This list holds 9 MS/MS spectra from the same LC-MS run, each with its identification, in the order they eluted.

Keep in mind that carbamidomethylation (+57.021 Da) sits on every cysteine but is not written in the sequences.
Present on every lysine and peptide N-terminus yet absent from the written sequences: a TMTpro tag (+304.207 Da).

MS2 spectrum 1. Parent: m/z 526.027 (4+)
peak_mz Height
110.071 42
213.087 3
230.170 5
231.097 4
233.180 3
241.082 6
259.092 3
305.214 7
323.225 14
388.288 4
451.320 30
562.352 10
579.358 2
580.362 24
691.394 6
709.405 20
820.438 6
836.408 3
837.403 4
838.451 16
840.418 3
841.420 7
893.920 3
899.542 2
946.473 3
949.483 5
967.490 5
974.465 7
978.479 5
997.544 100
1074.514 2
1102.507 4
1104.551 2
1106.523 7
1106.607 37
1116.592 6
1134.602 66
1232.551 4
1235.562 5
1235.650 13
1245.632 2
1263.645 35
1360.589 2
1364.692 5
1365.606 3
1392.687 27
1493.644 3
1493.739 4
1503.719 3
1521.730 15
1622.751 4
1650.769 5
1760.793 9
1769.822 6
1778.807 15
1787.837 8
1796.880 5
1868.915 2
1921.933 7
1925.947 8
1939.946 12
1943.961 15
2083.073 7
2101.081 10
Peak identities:
* 451.320 = y(1)
* 580.362 = y(2)
* 709.405 = y(3)
* 838.451 = y(4)
* 1263.645 = b(8)
* 1392.687 = b(9)
* 1521.730 = b(10)
* 1650.769 = b(11)
* 562.352 = y(2)-H2O
* 691.394 = y(3)-H2O
* 820.438 = y(4)-H2O
* 1245.632 = b(8)-H2O
* 1503.719 = b(10)-H2O
* 1235.650 = a(8)
* 1364.692 = a(9)
* 1493.739 = a(10)
* 2101.081 = precursor
* 110.071 = imm. H
* 305.214 = tag ion
Potential peptides:
#1 YVLHCQGTEEEK | good, 90%
Elemental formula: C79[13C]14H147N19[15N]4O29S

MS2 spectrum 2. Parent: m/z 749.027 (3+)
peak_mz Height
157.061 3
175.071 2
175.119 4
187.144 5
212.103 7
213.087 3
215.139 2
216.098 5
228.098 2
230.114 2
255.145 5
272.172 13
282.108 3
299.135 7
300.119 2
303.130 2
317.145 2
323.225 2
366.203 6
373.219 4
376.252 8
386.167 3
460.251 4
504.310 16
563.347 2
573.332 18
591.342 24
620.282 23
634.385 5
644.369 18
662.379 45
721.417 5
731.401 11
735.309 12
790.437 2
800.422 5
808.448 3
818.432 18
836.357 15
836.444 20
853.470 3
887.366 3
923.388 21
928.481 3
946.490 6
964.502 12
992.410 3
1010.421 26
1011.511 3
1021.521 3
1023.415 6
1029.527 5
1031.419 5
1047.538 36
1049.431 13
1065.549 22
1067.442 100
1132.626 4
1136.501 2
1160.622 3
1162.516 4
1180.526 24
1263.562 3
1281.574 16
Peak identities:
* 175.119 = y(1)
* 272.172 = y(2)
* 373.219 = y(3)
* 460.251 = y(4)
* 620.282 = y(5)
* 735.309 = y(6)
* 836.357 = y(7)
* 923.388 = y(8)
* 1010.421 = y(9)
* 1067.442 = y(10)
* 1180.526 = y(11)
* 1281.574 = y(12)
* 376.252 = b(1)
* 504.310 = b(2)
* 591.342 = b(3)
* 662.379 = b(4)
* 836.444 = b(6)
* 964.502 = b(7)
* 1065.549 = b(8)
* 255.145 = y(2)-NH3
* 992.410 = y(9)-H2O
* 1049.431 = y(10)-H2O
* 1162.516 = y(11)-H2O
* 1263.562 = y(12)-H2O
* 573.332 = b(3)-H2O
* 644.369 = b(4)-H2O
* 731.401 = b(5)-H2O
* 818.432 = b(6)-H2O
* 946.490 = b(7)-H2O
* 1047.538 = b(8)-H2O
* 1160.622 = b(9)-H2O
* 563.347 = a(3)
* 634.385 = a(4)
* 808.448 = a(6)
* 157.061 = int. SS-H2O
* 175.071 = int. SS
* 187.144 = int. TL-CO
* 212.103 = int. QT-H2O
* 215.139 = int. TL
* 216.098 = int. QS
* 230.114 = int. QT
* 299.135 = int. SQT-H2O
* 303.130 = int. SSQ
* 317.145 = int. SQT
Potential peptides:
#1 AQSASSQTLGSSTDCSTPR | firm, 99%
Elemental formula: C82[13C]7H150N26[15N]2O37S

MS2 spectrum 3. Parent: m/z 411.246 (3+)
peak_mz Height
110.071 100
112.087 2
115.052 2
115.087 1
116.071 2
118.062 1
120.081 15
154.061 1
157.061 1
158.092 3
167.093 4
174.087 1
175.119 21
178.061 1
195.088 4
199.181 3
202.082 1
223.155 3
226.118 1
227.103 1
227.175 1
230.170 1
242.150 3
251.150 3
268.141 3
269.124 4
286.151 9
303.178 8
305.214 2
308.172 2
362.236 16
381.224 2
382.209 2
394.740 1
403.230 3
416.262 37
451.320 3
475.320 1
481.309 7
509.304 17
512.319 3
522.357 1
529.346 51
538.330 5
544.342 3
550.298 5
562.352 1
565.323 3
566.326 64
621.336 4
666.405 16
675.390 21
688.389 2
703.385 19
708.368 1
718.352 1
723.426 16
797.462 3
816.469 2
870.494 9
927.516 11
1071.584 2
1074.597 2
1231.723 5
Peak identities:
* 175.119 = y(1)
* 303.178 = y(2)
* 416.262 = y(3)
* 529.346 = y(4)
* 666.405 = y(5)
* 723.426 = y(6)
* 870.494 = y(7)
* 362.236 = b(1)
* 509.304 = b(2)
* 566.326 = b(3)
* 703.385 = b(4)
* 816.469 = b(5)
* 158.092 = y(1)-NH3
* 286.151 = y(2)-NH3
* 512.319 = y(4)-NH3
* 481.309 = a(2)
* 538.330 = a(3)
* 675.390 = a(4)
* 1231.723 = precursor
* 167.093 = int. GH-CO
* 195.088 = int. GH
* 199.181 = int. LL-CO
* 223.155 = int. HL-CO
* 227.175 = int. LL
* 242.150 = int. LQ
* 251.150 = int. HL
* 308.172 = int. GHL
* 110.071 = imm. H
* 112.087 = imm. R-NH3
* 120.081 = imm. F
* 305.214 = tag ion
Potential peptides:
#1 GFGHLLQR | firm, 99%
Elemental formula: C50[13C]7H91N15[15N]2O13

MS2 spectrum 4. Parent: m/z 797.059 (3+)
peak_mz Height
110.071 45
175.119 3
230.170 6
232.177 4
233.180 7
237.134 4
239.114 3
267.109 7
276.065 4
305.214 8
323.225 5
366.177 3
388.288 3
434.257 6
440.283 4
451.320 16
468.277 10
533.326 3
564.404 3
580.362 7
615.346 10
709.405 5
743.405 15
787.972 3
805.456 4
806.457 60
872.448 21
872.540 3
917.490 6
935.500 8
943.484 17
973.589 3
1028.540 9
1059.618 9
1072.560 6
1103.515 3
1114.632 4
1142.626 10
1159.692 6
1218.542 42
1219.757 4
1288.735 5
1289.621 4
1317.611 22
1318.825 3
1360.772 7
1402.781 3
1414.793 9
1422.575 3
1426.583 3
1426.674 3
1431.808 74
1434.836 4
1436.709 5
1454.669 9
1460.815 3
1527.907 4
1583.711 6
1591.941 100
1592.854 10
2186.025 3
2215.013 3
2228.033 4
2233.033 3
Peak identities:
* 451.320 = y(1)
* 580.362 = y(2)
* 709.405 = y(3)
* 806.457 = y(4)
* 935.500 = y(5)
* 1072.560 = y(6)
* 468.277 = b(1)
* 615.346 = b(2)
* 743.405 = b(3)
* 872.448 = b(4)
* 943.484 = b(5)
* 1103.515 = b(6)
* 1218.542 = b(7)
* 1317.611 = b(8)
* 1454.669 = b(9)
* 1583.711 = b(10)
* 917.490 = y(5)-H2O
* 440.283 = a(1)
* 1289.621 = a(8)
* 1426.674 = a(9)
* 237.134 = int. VH
* 239.114 = int. HE-CO
* 267.109 = int. HE
* 276.065 = int. CD
* 366.177 = int. VHE
* 110.071 = imm. H
* 305.214 = tag ion
Potential peptides:
#1 YFQEACDVHEPEEK | firm, 99%
Elemental formula: C93[13C]14H159N21[15N]4O34S

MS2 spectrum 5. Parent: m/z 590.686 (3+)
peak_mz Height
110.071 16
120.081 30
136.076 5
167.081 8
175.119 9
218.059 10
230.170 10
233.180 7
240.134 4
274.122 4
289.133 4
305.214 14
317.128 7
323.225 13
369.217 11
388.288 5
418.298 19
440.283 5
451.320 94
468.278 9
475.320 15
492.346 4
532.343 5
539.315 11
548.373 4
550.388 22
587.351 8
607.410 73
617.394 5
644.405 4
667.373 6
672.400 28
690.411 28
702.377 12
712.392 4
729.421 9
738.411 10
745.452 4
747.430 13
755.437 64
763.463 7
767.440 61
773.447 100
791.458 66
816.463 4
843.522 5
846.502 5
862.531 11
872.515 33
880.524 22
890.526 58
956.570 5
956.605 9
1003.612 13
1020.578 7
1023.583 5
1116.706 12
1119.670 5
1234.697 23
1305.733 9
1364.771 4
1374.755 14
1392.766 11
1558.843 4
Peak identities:
* 451.320 = y(1)
* 550.388 = y(2)
* 607.410 = y(3)
* 767.440 = y(4)
* 880.524 = y(5)
* 418.298 = b(1)
* 475.320 = b(2)
* 690.411 = b(4)
* 791.458 = b(5)
* 890.526 = b(6)
* 1003.612 = b(7)
* 672.400 = b(4)-H2O
* 773.447 = b(5)-H2O
* 872.515 = b(6)-H2O
* 763.463 = a(5)
* 862.531 = a(6)
* 218.059 = int. CG
* 274.122 = int. IC
* 317.128 = int. CGV
* 305.214 = tag ion
Potential peptides:
#1 LGNTTVICGVK | firm, 99%
Elemental formula: C65[13C]14H138N16[15N]4O22S

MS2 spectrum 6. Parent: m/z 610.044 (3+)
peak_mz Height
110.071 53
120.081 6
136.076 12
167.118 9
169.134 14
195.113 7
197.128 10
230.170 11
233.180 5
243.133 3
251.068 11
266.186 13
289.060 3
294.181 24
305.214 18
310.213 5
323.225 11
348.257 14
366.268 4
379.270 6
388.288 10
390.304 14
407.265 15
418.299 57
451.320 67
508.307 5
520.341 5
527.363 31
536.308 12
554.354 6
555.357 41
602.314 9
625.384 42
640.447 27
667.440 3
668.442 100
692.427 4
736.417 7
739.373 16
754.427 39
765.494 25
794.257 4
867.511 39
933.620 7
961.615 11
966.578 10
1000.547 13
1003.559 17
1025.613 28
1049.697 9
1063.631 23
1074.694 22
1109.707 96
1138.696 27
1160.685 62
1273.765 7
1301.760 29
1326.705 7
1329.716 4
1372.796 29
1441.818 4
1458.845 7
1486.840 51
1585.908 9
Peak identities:
* 451.320 = y(1)
* 625.384 = y(3)
* 754.427 = y(4)
* 867.511 = y(5)
* 966.578 = y(6)
* 1063.631 = y(7)
* 1160.685 = y(8)
* 1273.765 = y(9)
* 418.299 = b(1)
* 555.357 = b(2)
* 668.442 = b(3)
* 765.494 = b(4)
* 961.615 = b(6)
* 1074.694 = b(7)
* 520.341 = y(2)-H2O
* 736.417 = y(4)-H2O
* 390.304 = a(1)
* 527.363 = a(2)
* 640.447 = a(3)
* 933.620 = a(6)
* 167.118 = int. PP-CO
* 169.134 = int. PV-CO
* 195.113 = int. PP
* 197.128 = int. PV
* 243.133 = int. LE
* 294.181 = int. PPV
* 310.213 = int. PVL
* 407.265 = int. LPPV
* 536.308 = int. PPVLE
* 110.071 = imm. H
* 305.214 = tag ion
Potential peptides:
#1 LHLPPVLESSK | firm, 99%
Elemental formula: C72[13C]14H144N16[15N]4O22

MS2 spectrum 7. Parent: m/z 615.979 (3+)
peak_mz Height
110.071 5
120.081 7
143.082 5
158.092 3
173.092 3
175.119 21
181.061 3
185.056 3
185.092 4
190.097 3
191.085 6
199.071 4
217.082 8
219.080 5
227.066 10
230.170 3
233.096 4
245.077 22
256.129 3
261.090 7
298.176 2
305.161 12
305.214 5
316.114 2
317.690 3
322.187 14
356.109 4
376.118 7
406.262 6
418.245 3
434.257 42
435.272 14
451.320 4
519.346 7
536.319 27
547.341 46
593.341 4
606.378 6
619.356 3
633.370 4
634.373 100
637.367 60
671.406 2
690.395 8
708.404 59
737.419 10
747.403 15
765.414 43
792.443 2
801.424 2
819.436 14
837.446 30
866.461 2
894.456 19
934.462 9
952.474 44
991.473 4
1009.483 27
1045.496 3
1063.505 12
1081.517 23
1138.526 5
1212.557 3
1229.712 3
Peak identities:
* 175.119 = y(1)
* 322.187 = y(2)
* 435.272 = y(3)
* 536.319 = y(4)
* 637.367 = y(5)
* 708.404 = y(6)
* 837.446 = y(7)
* 952.474 = y(8)
* 1081.517 = y(9)
* 1212.557 = y(10)
* 434.257 = b(1)
* 547.341 = b(2)
* 634.373 = b(3)
* 765.414 = b(4)
* 894.456 = b(5)
* 1009.483 = b(6)
* 1138.526 = b(7)
* 158.092 = y(1)-NH3
* 305.161 = y(2)-NH3
* 418.245 = y(3)-NH3
* 619.356 = y(5)-H2O
* 690.395 = y(6)-H2O
* 819.436 = y(7)-H2O
* 934.462 = y(8)-H2O
* 1063.505 = y(9)-H2O
* 747.403 = b(4)-H2O
* 991.473 = b(6)-H2O
* 406.262 = a(1)
* 519.346 = a(2)
* 606.378 = a(3)
* 737.419 = a(4)
* 866.461 = a(5)
* 173.092 = int. AT
* 191.085 = int. SM-CO
* 217.082 = int. ED-CO
* 219.080 = int. SM
* 227.066 = int. ED-H2O
* 233.096 = int. ME-CO
* 245.077 = int. ED
* 261.090 = int. ME
* 316.114 = int. DEA
* 376.118 = int. MED
* 120.081 = imm. F
* 305.214 = tag ion
Potential peptides:
#1 EISMEDEATTLFR | firm, 99%
Elemental formula: C73[13C]7H129N17[15N]2O28S

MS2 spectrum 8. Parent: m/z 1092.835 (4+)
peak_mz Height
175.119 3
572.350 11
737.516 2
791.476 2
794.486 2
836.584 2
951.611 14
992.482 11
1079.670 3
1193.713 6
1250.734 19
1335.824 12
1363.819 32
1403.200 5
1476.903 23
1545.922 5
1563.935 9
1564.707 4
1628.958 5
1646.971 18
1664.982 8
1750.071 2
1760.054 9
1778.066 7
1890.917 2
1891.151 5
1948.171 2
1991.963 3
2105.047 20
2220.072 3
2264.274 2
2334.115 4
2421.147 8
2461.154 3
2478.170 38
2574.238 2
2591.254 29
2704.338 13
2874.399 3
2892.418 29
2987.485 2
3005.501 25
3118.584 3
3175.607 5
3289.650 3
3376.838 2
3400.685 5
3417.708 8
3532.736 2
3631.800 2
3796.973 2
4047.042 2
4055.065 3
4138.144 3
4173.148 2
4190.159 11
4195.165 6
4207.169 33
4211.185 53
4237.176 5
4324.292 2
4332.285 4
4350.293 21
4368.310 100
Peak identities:
* 175.119 = y(1)
* 572.350 = y(5)
* 992.482 = y(9)
* 1564.707 = y(14)
* 1890.917 = y(17)
* 1991.963 = y(18)
* 2105.047 = y(19)
* 2220.072 = y(20)
* 2334.115 = y(21)
* 2421.147 = y(22)
* 2478.170 = y(23)
* 2591.254 = y(24)
* 2704.338 = y(25)
* 1403.200 = y(26)²⁺
* 2892.418 = y(27)
* 3005.501 = y(28)
* 3118.584 = y(29)
* 3175.607 = y(30)
* 3289.650 = y(31)
* 3417.708 = y(32)
* 3532.736 = y(33)
* 3631.800 = y(34)
* 737.516 = b(1)
* 836.584 = b(2)
* 951.611 = b(3)
* 1079.670 = b(4)
* 1193.713 = b(5)
* 1250.734 = b(6)
* 1363.819 = b(7)
* 1476.903 = b(8)
* 1563.935 = b(9)
* 1664.982 = b(10)
* 1778.066 = b(11)
* 1891.151 = b(12)
* 1948.171 = b(13)
* 2264.274 = b(16)
* 3376.838 = b(26)
* 3796.973 = b(30)
* 2461.154 = y(23)-NH3
* 2574.238 = y(24)-NH3
* 2874.399 = y(27)-H2O
* 2987.485 = y(28)-H2O
* 3400.685 = y(32)-NH3
* 1545.922 = b(9)-H2O
* 1646.971 = b(10)-H2O
* 1760.054 = b(11)-H2O
* 1335.824 = a(7)
* 1750.071 = a(11)
* 4368.310 = precursor
Potential peptides:
#1 KVDQNGIISTLLGSNDLTAVRPLSCDSSMDVAQVR | firm, 99%
Elemental formula: C172[13C]14H317N49[15N]4O62S2

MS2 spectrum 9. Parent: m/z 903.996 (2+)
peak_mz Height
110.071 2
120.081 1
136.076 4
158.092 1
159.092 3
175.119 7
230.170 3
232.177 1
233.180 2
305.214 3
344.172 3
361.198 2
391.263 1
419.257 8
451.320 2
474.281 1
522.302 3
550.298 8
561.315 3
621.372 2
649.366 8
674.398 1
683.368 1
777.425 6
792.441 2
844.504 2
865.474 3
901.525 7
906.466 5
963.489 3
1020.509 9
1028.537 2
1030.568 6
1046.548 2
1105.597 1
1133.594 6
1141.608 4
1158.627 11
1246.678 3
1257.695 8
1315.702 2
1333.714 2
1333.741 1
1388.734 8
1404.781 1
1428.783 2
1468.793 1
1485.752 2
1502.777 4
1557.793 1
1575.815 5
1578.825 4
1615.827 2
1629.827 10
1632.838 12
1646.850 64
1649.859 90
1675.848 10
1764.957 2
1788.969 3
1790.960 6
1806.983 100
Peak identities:
* 175.119 = y(1)
* 361.198 = y(2)
* 474.281 = y(3)
* 561.315 = y(4)
* 674.398 = y(5)
* 844.504 = y(7)
* 901.525 = y(8)
* 1030.568 = y(9)
* 1158.627 = y(10)
* 1257.695 = y(11)
* 1388.734 = y(12)
* 419.257 = b(1)
* 550.298 = b(2)
* 649.366 = b(3)
* 777.425 = b(4)
* 906.466 = b(5)
* 963.489 = b(6)
* 1020.509 = b(7)
* 1133.594 = b(8)
* 1246.678 = b(9)
* 1333.714 = b(10)
* 158.092 = y(1)-NH3
* 344.172 = y(2)-NH3
* 1141.608 = y(10)-NH3
* 1315.702 = b(10)-H2O
* 1428.783 = b(11)-H2O
* 391.263 = a(1)
* 522.302 = a(2)
* 621.372 = a(3)
* 1105.597 = a(8)
* 1806.983 = precursor
* 159.092 = imm. W
* 305.214 = tag ion
Potential peptides:
#1 NMVQEGGLLSLWR | firm, 99%
Elemental formula: C74[13C]7H132N20[15N]2O22S

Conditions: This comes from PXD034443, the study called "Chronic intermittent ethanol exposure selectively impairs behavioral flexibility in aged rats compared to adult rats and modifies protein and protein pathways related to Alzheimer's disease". The biological material was derived from Rattus norvegicus. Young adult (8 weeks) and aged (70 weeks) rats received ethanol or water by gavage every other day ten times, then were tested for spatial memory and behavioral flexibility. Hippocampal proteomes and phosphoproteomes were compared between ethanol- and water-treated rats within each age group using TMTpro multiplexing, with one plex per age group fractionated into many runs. Sample details: material: hippocampus; time: aged (70 weeks old at start); tmt mix: ethanol gavage and water gavage rats; fraction: 15. Digested with trypsin. The peptides were measured on Q Exactive HF.